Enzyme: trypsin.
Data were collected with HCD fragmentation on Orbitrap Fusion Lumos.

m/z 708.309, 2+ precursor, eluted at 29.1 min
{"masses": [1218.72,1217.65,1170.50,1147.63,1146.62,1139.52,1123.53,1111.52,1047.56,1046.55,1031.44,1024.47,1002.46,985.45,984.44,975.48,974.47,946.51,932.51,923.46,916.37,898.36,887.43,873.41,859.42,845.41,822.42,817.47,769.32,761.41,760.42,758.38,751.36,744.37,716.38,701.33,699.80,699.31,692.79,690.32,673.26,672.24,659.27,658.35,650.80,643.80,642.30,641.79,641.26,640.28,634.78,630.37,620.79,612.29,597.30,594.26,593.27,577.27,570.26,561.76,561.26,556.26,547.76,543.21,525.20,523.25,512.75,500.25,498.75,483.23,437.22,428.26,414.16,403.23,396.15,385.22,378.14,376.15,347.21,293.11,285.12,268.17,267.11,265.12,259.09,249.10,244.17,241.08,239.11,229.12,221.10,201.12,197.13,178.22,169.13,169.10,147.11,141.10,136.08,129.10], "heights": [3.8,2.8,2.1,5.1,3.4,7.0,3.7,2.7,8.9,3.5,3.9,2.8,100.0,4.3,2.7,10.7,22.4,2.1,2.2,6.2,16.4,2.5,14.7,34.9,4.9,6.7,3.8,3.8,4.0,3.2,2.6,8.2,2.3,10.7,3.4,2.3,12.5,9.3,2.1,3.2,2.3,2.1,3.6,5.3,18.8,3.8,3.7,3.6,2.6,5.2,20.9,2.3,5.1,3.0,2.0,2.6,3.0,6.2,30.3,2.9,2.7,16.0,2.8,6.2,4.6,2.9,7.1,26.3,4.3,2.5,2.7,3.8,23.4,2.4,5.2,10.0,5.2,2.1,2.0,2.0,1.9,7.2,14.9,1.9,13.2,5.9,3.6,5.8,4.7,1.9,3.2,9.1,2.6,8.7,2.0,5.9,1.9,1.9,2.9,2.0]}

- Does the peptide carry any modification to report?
  No.

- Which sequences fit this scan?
  DLRDPFEEHEE (99%)

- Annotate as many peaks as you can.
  {"b8": 1002.46, "b7": 873.41, "b9++": 570.26, "b4": 500.25, "y3": 414.16, "a8": 974.47, "b10++": 634.78, "y10++": 650.80, "y7": 916.37, "int. EH": 267.11, "y2-H2O": 259.09, "prec-NH3++": 699.80, "b6": 744.37, "b3": 385.22, "prec-H2O++": 699.31, "a2": 201.12, "b9": 1139.52, "a7": 845.41, "y4": 543.21, "int. EH-H2O": 249.10, "y3-H2O": 396.15, "int. EH-CO": 239.11, "y4-H2O": 525.20, "int. PFEEHE": 769.32, "y10-H2O++": 641.79, "a6": 716.38, "b9-NH3++": 561.76, "b7++": 437.22, "b9-H2O++": 561.26, "b8-H2O": 984.44, "a9": 1111.52, "y9++": 594.26, "y7-H2O": 898.36, "b4-NH3": 483.23, "b5": 597.30, "b2": 229.12}

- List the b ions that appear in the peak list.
  b2, b3, b4, b5, b6, b7, b8, b9 and b10.

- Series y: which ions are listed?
  y3, y4, y7, y9 and y10.

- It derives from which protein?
  Protein PsbN (psbN, Q1XDG2, Pyropia yezoensis), residues 33 to 43.